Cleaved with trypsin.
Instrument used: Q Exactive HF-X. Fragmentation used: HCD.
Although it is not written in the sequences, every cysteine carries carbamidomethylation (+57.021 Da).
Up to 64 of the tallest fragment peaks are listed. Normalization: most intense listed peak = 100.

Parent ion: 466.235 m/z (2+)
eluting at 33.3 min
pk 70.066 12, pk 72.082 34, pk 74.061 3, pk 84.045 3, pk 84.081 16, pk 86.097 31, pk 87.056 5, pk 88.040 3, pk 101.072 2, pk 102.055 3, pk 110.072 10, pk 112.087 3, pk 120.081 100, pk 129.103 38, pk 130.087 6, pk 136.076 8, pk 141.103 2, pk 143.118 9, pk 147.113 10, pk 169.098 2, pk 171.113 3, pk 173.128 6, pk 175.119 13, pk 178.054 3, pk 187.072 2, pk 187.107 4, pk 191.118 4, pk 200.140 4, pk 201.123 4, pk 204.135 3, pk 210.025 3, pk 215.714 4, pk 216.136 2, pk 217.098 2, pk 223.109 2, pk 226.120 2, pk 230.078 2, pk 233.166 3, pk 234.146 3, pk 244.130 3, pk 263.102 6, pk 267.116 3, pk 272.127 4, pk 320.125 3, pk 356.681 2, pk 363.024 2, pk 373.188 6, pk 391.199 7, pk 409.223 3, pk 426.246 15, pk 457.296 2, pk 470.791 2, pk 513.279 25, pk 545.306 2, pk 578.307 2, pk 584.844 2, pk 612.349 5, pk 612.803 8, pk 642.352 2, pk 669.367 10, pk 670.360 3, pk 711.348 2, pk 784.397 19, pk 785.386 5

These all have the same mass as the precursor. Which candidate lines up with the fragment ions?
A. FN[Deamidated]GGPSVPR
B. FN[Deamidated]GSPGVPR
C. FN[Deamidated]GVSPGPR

FN[Deamidated]GVSPGPR, labeled C.

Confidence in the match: 0.99
Fragment annotation: 70.066 [imm(P)] | 72.082 [imm(V)] | 112.087 [imm(R-NH3)] | 120.081 [imm(F)] | 169.098 [internal VS-H2O] | 175.119 [y1] | 187.107 [internal VS] | 226.120 [internal GVS-H2O] | 244.130 [internal GVS] | 263.102 [b2] | 272.127 [internal N[Deamidated]GV] | 320.125 [b3] | 409.223 [y4-NH3] | 426.246 [y4] | 513.279 [y5] | 612.349 [y6] | 669.367 [y7] | 784.397 [y8]